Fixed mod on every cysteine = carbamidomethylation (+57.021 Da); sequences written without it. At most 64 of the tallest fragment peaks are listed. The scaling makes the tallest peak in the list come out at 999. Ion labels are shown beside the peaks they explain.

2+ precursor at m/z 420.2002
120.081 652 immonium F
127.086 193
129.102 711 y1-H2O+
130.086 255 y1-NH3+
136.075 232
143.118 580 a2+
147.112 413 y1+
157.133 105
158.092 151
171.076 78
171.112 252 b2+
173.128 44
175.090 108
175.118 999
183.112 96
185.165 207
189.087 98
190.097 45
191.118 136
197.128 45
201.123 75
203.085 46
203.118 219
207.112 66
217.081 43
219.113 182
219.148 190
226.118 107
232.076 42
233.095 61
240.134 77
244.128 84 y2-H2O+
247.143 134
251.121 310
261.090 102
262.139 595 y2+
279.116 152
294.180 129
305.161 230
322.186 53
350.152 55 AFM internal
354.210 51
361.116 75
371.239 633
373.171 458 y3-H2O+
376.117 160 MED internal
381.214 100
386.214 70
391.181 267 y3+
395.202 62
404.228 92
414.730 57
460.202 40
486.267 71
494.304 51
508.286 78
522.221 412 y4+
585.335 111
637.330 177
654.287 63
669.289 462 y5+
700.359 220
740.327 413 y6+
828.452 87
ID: VAFMEDK
Confidence: 0.99
Calculated monoisotopic mass: 838.3895 Da
Backbone bonds with an ion: 6 of 6
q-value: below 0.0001
Species: Mus musculus
Neutral mass: 838.386 Da
Residues the ladder does not order: none
Likely also present: VLSEKDVDPVR [z=3] - y1+ 175.12, y3+ 371.24, y4+ 486.27, y5+ 585.34, y6+ 700.36, y7+ 828.45

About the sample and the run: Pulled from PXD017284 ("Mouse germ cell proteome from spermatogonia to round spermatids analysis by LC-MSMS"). The origin of the sample is Mus musculus. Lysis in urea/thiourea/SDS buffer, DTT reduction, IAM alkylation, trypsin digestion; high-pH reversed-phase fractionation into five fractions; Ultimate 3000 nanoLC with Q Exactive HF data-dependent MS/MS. The sample: material: male germ cells; time: round spermatids; fraction: fraction 1. Digestion protease: trypsin. Acquired on Q Exactive HF with HCD.